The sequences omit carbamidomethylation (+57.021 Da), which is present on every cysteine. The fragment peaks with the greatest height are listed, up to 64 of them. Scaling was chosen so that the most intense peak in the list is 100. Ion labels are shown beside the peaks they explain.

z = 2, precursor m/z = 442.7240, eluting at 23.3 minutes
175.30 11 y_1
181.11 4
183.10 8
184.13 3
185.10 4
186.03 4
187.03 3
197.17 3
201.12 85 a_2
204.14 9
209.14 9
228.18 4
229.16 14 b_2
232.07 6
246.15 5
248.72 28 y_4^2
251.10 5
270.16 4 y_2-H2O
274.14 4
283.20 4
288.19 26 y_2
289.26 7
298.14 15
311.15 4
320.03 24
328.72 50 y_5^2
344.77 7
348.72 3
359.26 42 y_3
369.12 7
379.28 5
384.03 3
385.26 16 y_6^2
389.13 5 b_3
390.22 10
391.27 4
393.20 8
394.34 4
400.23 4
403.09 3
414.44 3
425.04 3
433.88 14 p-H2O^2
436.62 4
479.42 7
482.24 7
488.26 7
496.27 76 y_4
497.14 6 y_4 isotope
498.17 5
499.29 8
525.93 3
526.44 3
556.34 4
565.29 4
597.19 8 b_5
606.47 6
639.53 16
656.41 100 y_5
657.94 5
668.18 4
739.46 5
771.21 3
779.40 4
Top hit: DLCHALR - very high
Modified residues: only the fixed ones
Chemical formula: C36H61N13O11S
Monoisotopic mass: 883.4334 Da
Error: +0.0 ppm
Cleavages seen: 6 of 6
Taxon: Mus musculus
Neutral mass: 883.433 Da
Cleavage: one end was not made by the enzyme
Residues the ladder does not order: none

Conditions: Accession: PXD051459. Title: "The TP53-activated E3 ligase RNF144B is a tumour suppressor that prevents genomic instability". Derived from Mus musculus. Protease: trypsin. Mass spectrometer Orbitrap Eclipse, fragmentation HCD. Low-resolution MS/MS; allow 0.5 m/z on fragment masses.